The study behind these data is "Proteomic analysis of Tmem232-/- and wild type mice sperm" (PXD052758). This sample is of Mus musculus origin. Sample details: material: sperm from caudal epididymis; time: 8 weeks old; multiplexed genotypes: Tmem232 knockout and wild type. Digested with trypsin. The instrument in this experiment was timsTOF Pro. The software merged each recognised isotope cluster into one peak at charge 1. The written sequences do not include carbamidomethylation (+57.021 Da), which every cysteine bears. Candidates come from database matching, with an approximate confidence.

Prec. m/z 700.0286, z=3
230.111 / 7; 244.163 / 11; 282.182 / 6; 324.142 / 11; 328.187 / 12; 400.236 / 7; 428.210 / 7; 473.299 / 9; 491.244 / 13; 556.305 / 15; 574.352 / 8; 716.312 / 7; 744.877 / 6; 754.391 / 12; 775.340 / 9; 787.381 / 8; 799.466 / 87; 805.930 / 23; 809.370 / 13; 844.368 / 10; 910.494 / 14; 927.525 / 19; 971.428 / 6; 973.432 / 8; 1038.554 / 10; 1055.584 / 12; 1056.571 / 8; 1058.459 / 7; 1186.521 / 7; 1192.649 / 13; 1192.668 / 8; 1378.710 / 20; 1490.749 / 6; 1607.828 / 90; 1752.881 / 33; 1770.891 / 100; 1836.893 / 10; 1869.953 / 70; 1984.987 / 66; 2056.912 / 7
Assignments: 244.163 -> y2 +PK, 574.352 -> y5 +TTK, 799.466 -> y7 +PQ, 400.236 -> y7++, 927.525 -> y8 +Q, 1055.584 -> y9 +Q, 1192.649 -> y10 +H, 1378.710 -> y11 +W, 1607.828 -> y13 +TQ, 1770.891 -> y14 +Y, 1869.953 -> y15 +V, 1984.987 -> y16 +D, 328.187 -> b3 +LDV, 491.244 -> b4 +Y, 910.494 -> y8-NH3, 1038.554 -> y9-NH3, 744.877 -> y12-H2O++, 1752.881 -> y14-H2O, 1836.893 -> b15-H2O, 230.111 -> int. TQ, 324.142 -> int. WH, 428.210 -> int. PQTT, 556.305 -> int. PQTTK
Ranked matches:
#1 LDVYTQWHQQPQTTKPK - almost certain
PTMs: none | Formula: C95H144N26O28 | Mass error: -0.2 ppm | Share of listed intensity explained: 81% | Bonds covered: 11 of 16 | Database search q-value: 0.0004 | Species: Mus musculus | Precursor neutral mass: 2097.064 Da | Residues whose order the peaks leave open: T5-Q6, P11-Q12, T13-K15, P16-K17